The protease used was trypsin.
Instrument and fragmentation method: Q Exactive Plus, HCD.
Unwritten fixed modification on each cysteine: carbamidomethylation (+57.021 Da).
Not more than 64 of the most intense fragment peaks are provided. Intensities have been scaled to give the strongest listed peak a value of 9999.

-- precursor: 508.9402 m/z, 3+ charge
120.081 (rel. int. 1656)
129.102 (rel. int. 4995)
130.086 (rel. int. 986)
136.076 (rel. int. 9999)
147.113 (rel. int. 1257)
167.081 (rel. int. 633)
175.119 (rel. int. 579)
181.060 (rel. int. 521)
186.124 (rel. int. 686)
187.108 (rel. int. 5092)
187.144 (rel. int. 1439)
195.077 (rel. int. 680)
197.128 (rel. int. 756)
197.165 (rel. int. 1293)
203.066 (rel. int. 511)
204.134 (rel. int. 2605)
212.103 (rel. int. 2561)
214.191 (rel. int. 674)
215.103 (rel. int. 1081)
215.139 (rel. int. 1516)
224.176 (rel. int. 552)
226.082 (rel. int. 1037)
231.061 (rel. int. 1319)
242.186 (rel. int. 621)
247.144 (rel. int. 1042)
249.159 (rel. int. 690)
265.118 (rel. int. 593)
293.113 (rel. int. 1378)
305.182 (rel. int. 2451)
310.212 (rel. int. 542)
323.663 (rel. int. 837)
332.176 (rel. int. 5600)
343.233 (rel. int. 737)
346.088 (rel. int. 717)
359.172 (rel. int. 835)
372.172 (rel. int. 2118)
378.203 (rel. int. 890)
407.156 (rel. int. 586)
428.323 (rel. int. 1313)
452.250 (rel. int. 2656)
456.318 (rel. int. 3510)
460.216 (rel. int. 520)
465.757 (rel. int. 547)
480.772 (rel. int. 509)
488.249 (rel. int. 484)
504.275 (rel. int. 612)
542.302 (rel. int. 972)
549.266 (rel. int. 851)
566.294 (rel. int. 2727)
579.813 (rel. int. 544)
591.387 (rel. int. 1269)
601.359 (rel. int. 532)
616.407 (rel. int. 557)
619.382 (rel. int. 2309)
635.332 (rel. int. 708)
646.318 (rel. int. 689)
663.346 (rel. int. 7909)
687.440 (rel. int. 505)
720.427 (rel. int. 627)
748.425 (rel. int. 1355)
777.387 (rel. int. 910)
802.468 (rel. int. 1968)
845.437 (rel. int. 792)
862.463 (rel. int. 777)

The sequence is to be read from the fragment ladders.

Precursor neutral mass is 1523.799 Da (m/z 508.9402, charge state 3+).

Reading from the C-terminal end, the y series starts at water plus a proton (19.018):
y1 147.113: +128.095 = K
y2 204.134: +57.021 = G
y3 305.182: +101.048 = T
y4 452.250: +147.068 = F
y5 566.294: +114.044 = N
y6 663.346: +97.052 = P
y7 777.387: +114.041 = N
From the end of the y ladder to the whole peptide (MH+): 747.42 = an unread stretch

b ions: N-terminus first, starting mass one proton (1.007):
b2 242.186: +241.179 = perhaps K + L/I (order unknown)
b3 343.233: +101.047 = T
b4 456.318: +113.085 = L/I
b5 619.382: +163.064 = Y
b6 748.425: +129.043 = E
b7 862.463: +114.038 = N

The steps fix [241.179]TLYENPNFTGK, where a mass stands for residues that they leave open. L = Leu or Ile.

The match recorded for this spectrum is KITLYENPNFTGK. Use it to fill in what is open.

KI weighs 241.179, for the gap of 241.179.
The whole peptide comes to 1523.798 Da, against 1523.799 measured.

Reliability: almost certain, 99%
Peak identities: 120.081 = imm F; 129.102 = y1-18; 130.086 = y1-17; 136.076 = imm Y; 147.113 = y1; 186.124 = y2-18; 187.108 = y2-17; 187.144 = int(IT-28); 197.128 = int(IT-18); 204.134 = y2; 212.103 = int(NP); 214.191 = a2; 215.139 = int(IT); 224.176 = b2-18; 242.186 = b2; 265.118 = int(YE-28); 293.113 = int(YE); 305.182 = y3; 323.663 = y6-17^2; 332.176 = y6^2; 343.233 = b3; 359.172 = int(PNF); 378.203 = int(TLY); 407.156 = int(YEN); 428.323 = a4; 452.250 = y4; 456.318 = b4; 460.216 = int(PNFT); 549.266 = y5-17; 566.294 = y5; 591.387 = a5; 619.382 = b5; 646.318 = y6-17; 663.346 = y6; 720.427 = a6; 748.425 = b6; 777.387 = y7; 845.437 = b7-17; 862.463 = b7